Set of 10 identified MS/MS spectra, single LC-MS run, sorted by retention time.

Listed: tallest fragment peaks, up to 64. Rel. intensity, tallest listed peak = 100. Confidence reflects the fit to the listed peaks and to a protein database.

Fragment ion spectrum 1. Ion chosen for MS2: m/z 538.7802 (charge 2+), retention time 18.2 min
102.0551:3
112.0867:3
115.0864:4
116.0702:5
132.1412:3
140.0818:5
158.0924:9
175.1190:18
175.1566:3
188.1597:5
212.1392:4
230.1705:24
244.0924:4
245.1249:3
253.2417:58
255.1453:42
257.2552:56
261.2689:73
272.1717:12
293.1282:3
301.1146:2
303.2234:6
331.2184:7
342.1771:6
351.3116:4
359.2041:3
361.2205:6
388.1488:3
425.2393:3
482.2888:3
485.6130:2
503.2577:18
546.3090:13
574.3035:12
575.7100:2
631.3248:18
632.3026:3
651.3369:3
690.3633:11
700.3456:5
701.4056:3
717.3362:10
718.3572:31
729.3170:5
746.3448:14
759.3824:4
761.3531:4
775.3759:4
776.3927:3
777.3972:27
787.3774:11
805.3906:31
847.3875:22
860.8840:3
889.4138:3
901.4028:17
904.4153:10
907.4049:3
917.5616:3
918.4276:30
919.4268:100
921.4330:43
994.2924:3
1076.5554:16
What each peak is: 102.06 -> Imm-E; 112.09 -> Imm-R-NH3; 158.09 -> y1-NH3; 175.12 -> y1; 230.17 -> intact tag; 255.15 -> y2-NH3; 272.17 -> y2; 301.11 -> NEG internal; 303.22 -> a1; 331.22 -> b1; 342.18 -> y3-NH3; 359.20 -> y3; 388.15 -> NEGS internal; 503.26 -> y5; 546.31 -> a3; 574.30 -> b3; 631.32 -> b4; 632.30 -> y6; 690.36 -> a5; 700.35 -> b5-H2O; 718.36 -> b5; 729.32 -> y7-NH3; 746.34 -> y7; 777.40 -> a6; 787.38 -> b6-H2O; 805.39 -> b6; 1076.56 -> prec
Candidates:
1) [TMT6plex]-TNEGSSPR (0.99)
Bonds covered: 7 of 7
Species: Mytilus galloprovincialis
Observed mass: 1075.546 Da

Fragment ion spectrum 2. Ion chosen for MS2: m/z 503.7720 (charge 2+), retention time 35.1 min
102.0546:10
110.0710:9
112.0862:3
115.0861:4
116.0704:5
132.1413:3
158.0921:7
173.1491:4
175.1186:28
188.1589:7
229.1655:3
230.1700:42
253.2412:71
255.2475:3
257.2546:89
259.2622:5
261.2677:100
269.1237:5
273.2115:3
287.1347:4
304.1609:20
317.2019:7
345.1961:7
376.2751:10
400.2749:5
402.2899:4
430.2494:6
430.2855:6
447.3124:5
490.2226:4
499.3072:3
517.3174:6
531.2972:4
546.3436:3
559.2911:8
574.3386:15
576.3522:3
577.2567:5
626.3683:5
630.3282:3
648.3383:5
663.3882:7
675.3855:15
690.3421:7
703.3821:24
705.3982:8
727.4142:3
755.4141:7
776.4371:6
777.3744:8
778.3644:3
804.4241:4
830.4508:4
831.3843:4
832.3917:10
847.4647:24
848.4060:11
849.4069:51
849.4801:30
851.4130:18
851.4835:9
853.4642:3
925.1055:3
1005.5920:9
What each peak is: 102.05 -> Imm-E; 112.09 -> Imm-R-NH3; 158.09 -> y1-NH3; 175.12 -> y1; 230.17 -> intact tag; 287.13 -> y2-NH3; 304.16 -> y2; 317.20 -> b1; 402.29 -> a2; 430.29 -> b2; 490.22 -> y4; 499.31 -> b3-H2O; 517.32 -> b3; 546.34 -> a4; 574.34 -> b4; 577.26 -> y5; 675.39 -> a5; 690.34 -> y6; 703.38 -> b5
Candidates:
1) [TMT6plex]-SLSGEER (0.99)
Bonds covered: 6 of 6
Species: Mytilus galloprovincialis
Observed mass: 1005.529 Da

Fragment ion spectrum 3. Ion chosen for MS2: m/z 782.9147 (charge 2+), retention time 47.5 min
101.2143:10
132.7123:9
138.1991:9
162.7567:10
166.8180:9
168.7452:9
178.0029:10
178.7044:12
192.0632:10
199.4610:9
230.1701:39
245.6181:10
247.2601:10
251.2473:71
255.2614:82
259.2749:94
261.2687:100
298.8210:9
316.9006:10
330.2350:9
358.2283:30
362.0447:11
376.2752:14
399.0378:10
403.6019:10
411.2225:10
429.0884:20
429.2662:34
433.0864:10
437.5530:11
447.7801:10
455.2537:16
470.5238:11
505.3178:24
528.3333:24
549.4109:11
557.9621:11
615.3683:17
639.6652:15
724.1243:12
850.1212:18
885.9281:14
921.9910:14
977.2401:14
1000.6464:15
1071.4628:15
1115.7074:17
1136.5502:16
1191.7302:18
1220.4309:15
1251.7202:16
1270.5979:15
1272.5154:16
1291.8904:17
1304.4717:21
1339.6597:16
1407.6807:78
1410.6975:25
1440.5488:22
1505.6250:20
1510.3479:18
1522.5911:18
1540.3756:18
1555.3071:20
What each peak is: 230.17 -> intact tag; 330.24 -> a1; 358.23 -> b1; 376.28 -> y1; 429.27 -> b2; 505.32 -> y2; 528.33 -> b3; 615.37 -> b4
Candidates:
1) [TMT6plex]-QAVSESNDEK[TMT6plex] (0.90)
Bonds covered: 6 of 9
Species: Mytilus galloprovincialis
Observed mass: 1563.815 Da

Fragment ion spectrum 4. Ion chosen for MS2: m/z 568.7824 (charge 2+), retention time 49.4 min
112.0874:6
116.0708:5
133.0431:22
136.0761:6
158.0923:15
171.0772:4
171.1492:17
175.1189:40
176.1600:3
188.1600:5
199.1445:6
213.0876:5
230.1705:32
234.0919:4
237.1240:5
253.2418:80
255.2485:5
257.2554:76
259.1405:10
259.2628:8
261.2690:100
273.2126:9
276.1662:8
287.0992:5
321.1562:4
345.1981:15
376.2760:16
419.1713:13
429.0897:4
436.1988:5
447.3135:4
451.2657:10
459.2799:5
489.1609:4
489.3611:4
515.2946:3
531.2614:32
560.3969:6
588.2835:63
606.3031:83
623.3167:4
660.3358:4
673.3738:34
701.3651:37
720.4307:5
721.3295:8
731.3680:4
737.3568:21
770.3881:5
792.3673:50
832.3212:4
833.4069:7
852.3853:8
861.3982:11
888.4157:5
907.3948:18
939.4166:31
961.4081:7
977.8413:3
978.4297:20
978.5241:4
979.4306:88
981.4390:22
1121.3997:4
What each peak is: 112.09 -> Imm-R-NH3; 133.04 -> Imm-C(cam); 158.09 -> y1-NH3; 175.12 -> y1; 230.17 -> intact tag; 259.14 -> y2-NH3; 276.17 -> y2; 345.20 -> b1; 419.17 -> y3-NH3; 436.20 -> y3; 531.26 -> b3; 588.28 -> b4; 606.30 -> y5; 673.37 -> a5; 701.37 -> b5; 721.33 -> y6; 792.37 -> y7; 833.41 -> a6; 861.40 -> b6
Candidates:
1) [TMT6plex]-DADGLC[Carbamidomethyl]TR (0.99)
Bonds covered: 7 of 7
Species: Mytilus galloprovincialis
Observed mass: 1135.550 Da

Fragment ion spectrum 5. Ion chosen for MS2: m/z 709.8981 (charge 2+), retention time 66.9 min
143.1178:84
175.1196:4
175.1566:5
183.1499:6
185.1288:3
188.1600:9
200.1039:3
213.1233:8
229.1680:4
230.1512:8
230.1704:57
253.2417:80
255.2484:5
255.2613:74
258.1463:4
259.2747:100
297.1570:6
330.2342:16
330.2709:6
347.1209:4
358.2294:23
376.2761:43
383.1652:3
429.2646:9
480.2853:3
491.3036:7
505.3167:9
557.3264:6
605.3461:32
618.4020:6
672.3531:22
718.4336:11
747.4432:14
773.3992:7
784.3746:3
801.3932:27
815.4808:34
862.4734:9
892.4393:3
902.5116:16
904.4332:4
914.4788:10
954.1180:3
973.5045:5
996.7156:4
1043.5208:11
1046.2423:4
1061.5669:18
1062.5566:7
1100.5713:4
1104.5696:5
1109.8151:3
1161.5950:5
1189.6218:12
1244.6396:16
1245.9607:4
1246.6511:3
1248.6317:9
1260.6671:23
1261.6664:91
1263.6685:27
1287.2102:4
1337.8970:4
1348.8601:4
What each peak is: 230.17 -> intact tag; 330.23 -> a1; 358.23 -> b1; 376.28 -> y1; 429.26 -> b2; 505.32 -> y2; 557.33 -> b3; 618.40 -> y3; 672.35 -> b4; 747.44 -> y4; 773.40 -> a5; 784.37 -> b5-NH3; 801.39 -> b5; 862.47 -> y5; 914.48 -> b6; 973.50 -> y6-NH3; 1043.52 -> b7; 1061.57 -> y7
Candidates:
1) [TMT6plex]-QAQDEIEK[TMT6plex] (0.99)
Bonds covered: 7 of 7
Species: Mytilus galloprovincialis
Observed mass: 1417.782 Da

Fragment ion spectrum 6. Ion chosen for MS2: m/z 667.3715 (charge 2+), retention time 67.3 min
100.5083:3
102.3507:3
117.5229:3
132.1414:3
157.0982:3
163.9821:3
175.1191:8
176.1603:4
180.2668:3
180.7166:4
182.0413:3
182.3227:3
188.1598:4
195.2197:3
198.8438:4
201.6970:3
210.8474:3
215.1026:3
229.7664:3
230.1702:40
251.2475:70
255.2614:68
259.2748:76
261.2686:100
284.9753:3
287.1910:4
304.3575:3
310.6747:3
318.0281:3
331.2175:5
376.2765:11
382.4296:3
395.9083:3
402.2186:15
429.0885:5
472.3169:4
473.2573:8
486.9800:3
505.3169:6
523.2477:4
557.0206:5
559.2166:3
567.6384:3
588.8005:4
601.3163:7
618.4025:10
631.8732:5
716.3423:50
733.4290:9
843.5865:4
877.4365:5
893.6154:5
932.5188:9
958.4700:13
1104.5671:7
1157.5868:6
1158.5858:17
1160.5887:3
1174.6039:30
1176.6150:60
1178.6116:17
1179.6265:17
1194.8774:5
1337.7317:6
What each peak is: 230.17 -> intact tag; 287.19 -> b1; 376.28 -> y1; 402.22 -> b2; 473.26 -> b3; 505.32 -> y2; 601.32 -> b4; 618.40 -> y3; 716.34 -> b5; 733.43 -> y4; 932.52 -> y6; 958.47 -> b7
Candidates:
1) [TMT6plex]-GDAQDIEK[TMT6plex] (0.99)
Bonds covered: 7 of 7
Species: Mytilus galloprovincialis
Observed mass: 1332.728 Da

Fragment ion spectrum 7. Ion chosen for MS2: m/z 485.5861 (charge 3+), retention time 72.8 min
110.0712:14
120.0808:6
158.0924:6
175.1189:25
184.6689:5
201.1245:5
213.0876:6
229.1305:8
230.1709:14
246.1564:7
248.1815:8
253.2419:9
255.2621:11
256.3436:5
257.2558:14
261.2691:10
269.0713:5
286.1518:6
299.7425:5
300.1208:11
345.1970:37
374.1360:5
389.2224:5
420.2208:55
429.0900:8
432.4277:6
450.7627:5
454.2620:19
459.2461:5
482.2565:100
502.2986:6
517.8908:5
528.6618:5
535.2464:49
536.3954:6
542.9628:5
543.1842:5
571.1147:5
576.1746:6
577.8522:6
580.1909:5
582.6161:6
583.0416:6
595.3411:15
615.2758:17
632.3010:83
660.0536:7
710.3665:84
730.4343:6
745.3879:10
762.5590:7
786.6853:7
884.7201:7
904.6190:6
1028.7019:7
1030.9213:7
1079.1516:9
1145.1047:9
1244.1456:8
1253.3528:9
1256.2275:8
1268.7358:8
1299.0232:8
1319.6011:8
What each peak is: 110.07 -> Imm-H; 158.09 -> y1-NH3; 175.12 -> y1; 213.09 -> PD internal; 229.13 -> y2-NH3; 230.17 -> intact tag; 246.16 -> y2; 300.12 -> PDS internal; 345.20 -> b1; 420.22 -> y4; 454.26 -> a2; 482.26 -> b2; 535.25 -> y5; 595.34 -> b3; 615.28 -> y6-NH3; 632.30 -> y6; 710.37 -> b4; 745.39 -> y7
Candidates:
1) [TMT6plex]-DHLDIPDSSAR (0.99)
Bonds covered: 9 of 10
Species: Mytilus galloprovincialis
Observed mass: 1453.736 Da

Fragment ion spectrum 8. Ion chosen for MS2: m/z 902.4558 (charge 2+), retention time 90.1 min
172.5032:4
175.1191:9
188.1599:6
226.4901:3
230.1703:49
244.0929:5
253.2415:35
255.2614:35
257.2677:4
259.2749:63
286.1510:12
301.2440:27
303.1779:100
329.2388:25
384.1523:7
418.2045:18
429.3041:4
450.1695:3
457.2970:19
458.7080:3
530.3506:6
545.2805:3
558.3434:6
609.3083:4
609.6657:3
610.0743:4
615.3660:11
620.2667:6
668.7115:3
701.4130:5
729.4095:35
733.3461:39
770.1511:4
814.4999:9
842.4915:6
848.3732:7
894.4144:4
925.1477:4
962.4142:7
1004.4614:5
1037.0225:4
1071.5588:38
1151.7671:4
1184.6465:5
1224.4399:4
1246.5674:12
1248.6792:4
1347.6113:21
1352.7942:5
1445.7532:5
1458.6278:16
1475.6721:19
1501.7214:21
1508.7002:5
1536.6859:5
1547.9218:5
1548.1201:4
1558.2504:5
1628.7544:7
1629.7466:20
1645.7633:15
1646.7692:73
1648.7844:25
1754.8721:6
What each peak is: 175.12 -> y1; 230.17 -> intact tag; 244.09 -> DQ internal; 286.15 -> y2-NH3; 301.24 -> a1; 303.18 -> y2; 329.24 -> b1; 418.20 -> y3; 429.30 -> a2; 457.30 -> b2; 530.35 -> a3; 558.34 -> b3; 615.37 -> b4; 620.27 -> y5; 701.41 -> a5; 729.41 -> b5; 733.35 -> y6; 814.50 -> a6; 842.49 -> b6; 848.37 -> y7; 962.41 -> y8; 1071.56 -> b8; 1184.65 -> b9; 1246.57 -> y11; 1347.61 -> y12; 1475.67 -> y13; 1501.72 -> b12
Candidates:
1) [TMT6plex]-VQTGNINDLSDDQR (0.99)
Bonds covered: 12 of 13
Species: Mytilus galloprovincialis
Observed mass: 1802.897 Da

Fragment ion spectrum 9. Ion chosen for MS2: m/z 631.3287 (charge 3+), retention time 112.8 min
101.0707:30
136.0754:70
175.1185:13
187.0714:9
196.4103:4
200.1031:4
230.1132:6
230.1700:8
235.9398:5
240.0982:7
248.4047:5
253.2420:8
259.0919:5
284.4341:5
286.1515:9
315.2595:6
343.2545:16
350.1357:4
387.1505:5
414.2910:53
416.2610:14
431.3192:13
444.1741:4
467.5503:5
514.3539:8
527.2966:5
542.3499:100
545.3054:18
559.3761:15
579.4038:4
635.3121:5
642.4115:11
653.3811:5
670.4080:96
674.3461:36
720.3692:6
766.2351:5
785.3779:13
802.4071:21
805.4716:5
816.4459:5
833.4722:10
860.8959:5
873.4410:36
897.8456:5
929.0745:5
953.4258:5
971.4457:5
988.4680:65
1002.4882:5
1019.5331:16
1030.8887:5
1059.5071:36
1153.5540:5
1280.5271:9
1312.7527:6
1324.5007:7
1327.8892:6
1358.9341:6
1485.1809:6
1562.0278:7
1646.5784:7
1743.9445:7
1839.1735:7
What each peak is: 101.07 -> Imm-Q; 136.08 -> Imm-Y; 175.12 -> y1; 187.07 -> AD internal; 200.10 -> AQ internal; 230.17 -> intact tag; 259.09 -> EE internal; 286.15 -> y2-NH3; 315.26 -> a1; 343.25 -> b1; 350.14 -> YAD internal; 387.15 -> QEE internal; 414.29 -> b2; 416.26 -> y3; 444.17 -> DAQE internal; 514.35 -> a3; 527.30 -> y4-H2O; 542.35 -> b3; 545.31 -> y4; 642.41 -> a4; 653.38 -> b4-NH3; 670.41 -> b4; 674.35 -> y5; 785.38 -> y6-NH3; 802.41 -> y6; 805.47 -> a5; 816.45 -> b5-NH3; 833.47 -> b5; 873.44 -> y7; 971.45 -> y8-NH3; 988.47 -> y8; 1019.53 -> b7; 1059.51 -> y9
Candidates:
1) [TMT6plex]-LAQQYADAQEEIQR (0.99)
Bonds covered: 12 of 13
Observed mass: 1890.964 Da

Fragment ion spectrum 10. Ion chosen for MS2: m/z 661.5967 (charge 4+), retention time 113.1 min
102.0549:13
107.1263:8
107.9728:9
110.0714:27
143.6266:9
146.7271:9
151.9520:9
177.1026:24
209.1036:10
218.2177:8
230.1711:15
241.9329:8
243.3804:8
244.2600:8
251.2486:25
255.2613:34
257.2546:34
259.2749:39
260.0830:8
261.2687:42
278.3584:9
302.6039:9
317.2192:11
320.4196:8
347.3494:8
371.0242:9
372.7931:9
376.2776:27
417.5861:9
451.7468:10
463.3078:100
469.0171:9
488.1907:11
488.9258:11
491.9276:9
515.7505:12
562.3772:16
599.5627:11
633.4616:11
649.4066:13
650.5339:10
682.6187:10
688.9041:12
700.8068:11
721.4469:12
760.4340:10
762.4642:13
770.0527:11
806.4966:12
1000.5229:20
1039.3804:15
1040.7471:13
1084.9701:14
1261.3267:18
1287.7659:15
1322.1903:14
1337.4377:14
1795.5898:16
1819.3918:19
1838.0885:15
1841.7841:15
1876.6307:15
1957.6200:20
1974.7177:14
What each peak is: 102.05 -> Imm-E; 110.07 -> Imm-H; 230.17 -> intact tag; 376.28 -> y1; 463.31 -> y2; 562.38 -> y3; 649.41 -> y4; 760.43 -> y5-H2O; 1000.52 -> b6; 1322.19 -> prec++
Candidates:
1) [TMT6plex]-REEEVQHALQSAEEESVSK[TMT6plex] (0.90)
Bonds covered: 5 of 18
Species: Mytilus galloprovincialis
Observed mass: 2642.358 Da

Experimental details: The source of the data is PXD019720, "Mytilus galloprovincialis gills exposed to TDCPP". Sample: Mytilus galloprovincialis. The sample: run type: fraction series; material: gills; mixed conditions: control, solvent control (acetone) and TDCPP 10 µg/L at 7 and 28 days; extract: high pH reversed-phase peptide fraction; fraction: fraction 1. Enzymatic digestion was performed using trypsin. The mass spectrometer was LTQ Orbitrap Elite.